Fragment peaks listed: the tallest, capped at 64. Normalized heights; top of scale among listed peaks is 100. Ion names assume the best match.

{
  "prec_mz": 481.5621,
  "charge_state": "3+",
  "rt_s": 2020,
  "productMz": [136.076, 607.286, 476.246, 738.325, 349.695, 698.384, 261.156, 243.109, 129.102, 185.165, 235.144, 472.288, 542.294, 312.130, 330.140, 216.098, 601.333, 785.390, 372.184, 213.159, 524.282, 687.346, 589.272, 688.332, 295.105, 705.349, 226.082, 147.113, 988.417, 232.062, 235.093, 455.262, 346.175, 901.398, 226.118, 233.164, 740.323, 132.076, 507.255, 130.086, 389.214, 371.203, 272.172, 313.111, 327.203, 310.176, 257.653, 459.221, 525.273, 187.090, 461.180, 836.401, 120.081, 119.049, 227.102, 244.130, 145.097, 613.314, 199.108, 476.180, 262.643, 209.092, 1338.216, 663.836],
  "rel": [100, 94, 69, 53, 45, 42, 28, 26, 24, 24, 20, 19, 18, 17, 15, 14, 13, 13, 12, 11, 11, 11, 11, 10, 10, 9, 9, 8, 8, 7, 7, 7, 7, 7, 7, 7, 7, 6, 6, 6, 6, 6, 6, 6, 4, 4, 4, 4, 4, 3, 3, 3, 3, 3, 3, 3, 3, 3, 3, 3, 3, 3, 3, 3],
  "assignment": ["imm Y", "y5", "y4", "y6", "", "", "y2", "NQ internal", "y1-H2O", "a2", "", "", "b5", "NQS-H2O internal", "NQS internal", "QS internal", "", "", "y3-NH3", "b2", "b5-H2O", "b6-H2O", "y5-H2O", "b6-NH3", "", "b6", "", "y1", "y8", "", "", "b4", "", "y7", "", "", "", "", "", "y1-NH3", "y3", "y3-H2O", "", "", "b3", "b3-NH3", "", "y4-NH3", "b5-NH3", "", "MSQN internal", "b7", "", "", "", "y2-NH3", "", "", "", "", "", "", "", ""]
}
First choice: LVNQSYMMSQNK [almost certain, 99%]
Elemental formula: C60H99N17O20S2
Calculated mass: 1441.6694 Da
Precursor mass error: -3.4 ppm
Protein: Zinc finger B-box domain-containing protein 1 (ZBBX, A8MT70)
Location: 75-86
Neutral mass: 1441.664 Da
Order not fixed by the main ion series: L1-V2

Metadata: The sample derives from Homo sapiens. For digestion, trypsin was used. Fragmentation | HCD.